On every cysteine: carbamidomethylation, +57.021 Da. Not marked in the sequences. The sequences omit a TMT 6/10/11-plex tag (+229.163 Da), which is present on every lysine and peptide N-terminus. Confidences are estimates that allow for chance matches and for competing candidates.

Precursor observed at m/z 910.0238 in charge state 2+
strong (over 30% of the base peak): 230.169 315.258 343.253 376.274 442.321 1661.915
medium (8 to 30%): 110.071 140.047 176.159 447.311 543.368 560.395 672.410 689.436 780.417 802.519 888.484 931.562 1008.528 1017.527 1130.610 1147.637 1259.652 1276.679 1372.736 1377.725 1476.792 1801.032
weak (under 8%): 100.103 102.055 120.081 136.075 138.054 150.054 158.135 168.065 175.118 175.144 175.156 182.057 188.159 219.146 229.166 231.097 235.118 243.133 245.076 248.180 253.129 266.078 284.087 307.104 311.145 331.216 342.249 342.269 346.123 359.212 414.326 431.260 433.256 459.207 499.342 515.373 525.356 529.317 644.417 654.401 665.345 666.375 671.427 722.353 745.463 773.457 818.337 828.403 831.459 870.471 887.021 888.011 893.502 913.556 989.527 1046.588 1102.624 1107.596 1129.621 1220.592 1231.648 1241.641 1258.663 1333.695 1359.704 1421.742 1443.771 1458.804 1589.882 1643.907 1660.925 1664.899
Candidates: {"IVTETDEIELAK": 0.99}
Formula: C75[13C]8H141N15[15N]2O27
Calculated mass: 1818.0392 Da
Backbone bonds with an ion: 11 of 11
Source protein: Eukaryotic translation initiation factor 2 subunit 1 (NEMVEDRAFT_v1g185797, A7S534)
Protein's organism: Nematostella vectensis
Order not fixed by the main ion series: none
Assignments:
102.055  immonium E
230.169  intact tag
231.097  int(TE)
243.133  int(EI)
245.076  int(DE)
315.258  a1+
343.253  b1+
346.123  int(ETD)
376.274  y1+
414.326  a2+
442.321  b2+
447.311  y2+
459.207  int(TDEI)
515.373  a3+
525.356  b3-H2O+
543.368  b3+
560.395  y3+
644.417  a4+
654.401  b4-H2O+
671.427  y4-H2O+
672.410  b4+
689.436  y4+
745.463  a5+
773.457  b5+
802.519  y5+
870.471  b6-H2O+
888.484  b6+
913.556  y6-H2O+
931.562  y6+
989.527  a7+
1017.527  b7+
1046.588  y7+
1129.621  y8-H2O+
1130.610  b8+
1147.637  y8+
1241.641  b9-H2O+
1258.663  y9-H2O+
1259.652  b9+
1276.679  y9+
1359.704  y10-H2O+
1372.736  b10+
1377.725  y10+
1443.771  b11+
1476.792  y11+

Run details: The sample was obtained from Nematostella vectensis. Recorded for this sample: material: decellularized mesoglea (extracellular matrix). The protein sample was treated with trypsin for digestion. MS used: Q Exactive.